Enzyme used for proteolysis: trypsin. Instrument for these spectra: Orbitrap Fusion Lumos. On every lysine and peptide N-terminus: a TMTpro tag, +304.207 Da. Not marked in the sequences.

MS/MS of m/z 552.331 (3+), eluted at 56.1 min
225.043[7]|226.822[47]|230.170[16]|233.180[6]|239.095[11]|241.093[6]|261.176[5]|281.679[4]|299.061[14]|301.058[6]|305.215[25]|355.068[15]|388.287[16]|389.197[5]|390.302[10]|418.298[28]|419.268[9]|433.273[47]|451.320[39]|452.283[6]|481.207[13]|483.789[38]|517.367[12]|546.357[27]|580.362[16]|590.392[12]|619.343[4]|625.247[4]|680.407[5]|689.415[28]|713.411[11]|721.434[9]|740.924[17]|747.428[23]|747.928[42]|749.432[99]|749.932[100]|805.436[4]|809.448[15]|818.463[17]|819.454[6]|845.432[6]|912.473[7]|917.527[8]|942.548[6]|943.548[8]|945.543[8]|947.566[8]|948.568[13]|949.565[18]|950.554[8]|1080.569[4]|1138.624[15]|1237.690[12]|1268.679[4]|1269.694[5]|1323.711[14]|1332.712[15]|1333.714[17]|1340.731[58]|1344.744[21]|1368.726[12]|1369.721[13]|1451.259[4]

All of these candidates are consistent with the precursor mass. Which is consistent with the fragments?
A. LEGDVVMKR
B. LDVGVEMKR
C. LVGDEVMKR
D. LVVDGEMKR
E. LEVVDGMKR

(C)

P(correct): 0.99
Peak labels:
483.79,y5++
689.42,b4+
418.30,b1+
305.22,tag ion
818.46,b5+
1138.62,y7+
948.57,y5-H2O+
1237.69,y8+
517.37,b2+
590.39,y2-NH3+
390.30,a1+
721.43,y3-NH3+
419.27,y4++
917.53,b6+
619.34,y8++